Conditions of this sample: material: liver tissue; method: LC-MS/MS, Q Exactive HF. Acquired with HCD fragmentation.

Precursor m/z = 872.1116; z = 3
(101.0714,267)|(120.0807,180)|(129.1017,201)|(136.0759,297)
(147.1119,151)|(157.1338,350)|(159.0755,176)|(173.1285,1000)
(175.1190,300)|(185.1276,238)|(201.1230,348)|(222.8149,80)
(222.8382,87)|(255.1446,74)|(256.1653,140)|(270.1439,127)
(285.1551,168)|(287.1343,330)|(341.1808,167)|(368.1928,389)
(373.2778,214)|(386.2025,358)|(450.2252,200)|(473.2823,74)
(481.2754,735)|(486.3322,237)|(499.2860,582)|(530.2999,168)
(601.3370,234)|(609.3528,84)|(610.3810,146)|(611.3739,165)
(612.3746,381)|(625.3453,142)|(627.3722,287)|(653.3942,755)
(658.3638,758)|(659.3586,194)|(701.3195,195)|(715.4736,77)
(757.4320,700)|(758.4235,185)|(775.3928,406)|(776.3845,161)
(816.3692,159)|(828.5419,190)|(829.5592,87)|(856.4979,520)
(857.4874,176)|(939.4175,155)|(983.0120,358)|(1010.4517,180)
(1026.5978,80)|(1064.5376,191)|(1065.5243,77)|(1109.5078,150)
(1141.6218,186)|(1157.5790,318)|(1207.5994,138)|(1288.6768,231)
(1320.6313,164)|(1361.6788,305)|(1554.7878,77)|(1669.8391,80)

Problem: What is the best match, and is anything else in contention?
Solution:
#1 SISAQYPVVDHEFDAVVVGAGGAGLR (secure, 99%)

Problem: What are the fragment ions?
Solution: 101.0714 = Imm-Q, 120.0807 = Imm-F, 136.0759 = Imm-Y, 173.1285 = a2, 175.1190 = y1, 201.1230 = b2, 256.1653 = int. VVG, 270.1439 = b3-H2O, 285.1551 = int. VGAG, 287.1343 = int. SAQ, 341.1808 = b4-H2O, 473.2823 = y5, 530.2999 = y6, 601.3370 = y7, 658.3638 = y8, 757.4320 = y9, 856.4979 = y10, 983.0120 = y20^2, 1026.5978 = y12, 1064.5376 = y21^2, 1141.6218 = y13, 1207.5994 = y24^2, 1288.6768 = y14, 1554.7878 = y16, 1669.8391 = y17

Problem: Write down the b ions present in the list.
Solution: b2.